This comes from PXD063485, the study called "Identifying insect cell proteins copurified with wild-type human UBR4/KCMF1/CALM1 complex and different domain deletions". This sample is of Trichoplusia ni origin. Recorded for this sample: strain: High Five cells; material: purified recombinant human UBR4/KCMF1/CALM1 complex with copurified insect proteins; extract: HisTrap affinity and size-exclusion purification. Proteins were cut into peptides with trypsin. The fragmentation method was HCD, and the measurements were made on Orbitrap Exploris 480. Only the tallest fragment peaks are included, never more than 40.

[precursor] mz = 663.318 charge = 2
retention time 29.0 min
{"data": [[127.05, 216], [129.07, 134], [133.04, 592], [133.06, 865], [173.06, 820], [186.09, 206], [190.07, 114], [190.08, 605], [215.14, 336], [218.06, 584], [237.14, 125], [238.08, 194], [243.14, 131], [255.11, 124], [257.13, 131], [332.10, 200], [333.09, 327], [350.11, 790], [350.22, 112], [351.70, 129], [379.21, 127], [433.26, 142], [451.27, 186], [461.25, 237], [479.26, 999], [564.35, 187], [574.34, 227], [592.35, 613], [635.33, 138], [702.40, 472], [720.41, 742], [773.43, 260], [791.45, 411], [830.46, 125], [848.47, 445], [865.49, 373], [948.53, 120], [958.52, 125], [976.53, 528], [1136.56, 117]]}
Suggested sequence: EIVHLQAGQC(cam)GN (possible); EIVHIQAGQC(cam)GN (possible)
These differ only by I and L, which have the same mass.
Fragment annotation, assuming the first: b_4 (479.26); y_1 (133.06); y_2-17 (173.06); y_3 (350.11); b_6 (720.41); b_5 (592.35); y_2 (190.08); Imm-C(cam) (133.04); internal C(cam)G (218.06); b_9 (976.53); b_6-18 (702.40); b_8 (848.47); b_7 (791.45); a_2 (215.14); y_3-17 (333.09); b_7-18 (773.43); b_4-18 (461.25); b_5-18 (574.34); internal GQ (186.09); y_3-18 (332.10); a_5 (564.35); a_4 (451.27); internal AG (129.07); internal QAG (257.13); b_2 (243.14); b_6-18^2+ (351.70); internal HLQ (379.21); internal VH (237.14); b_9-18 (958.52); b_8-18 (830.46); a_9 (948.53); b_10 (1136.56); internal C(cam)G-28 (190.07); internal IVH (350.22)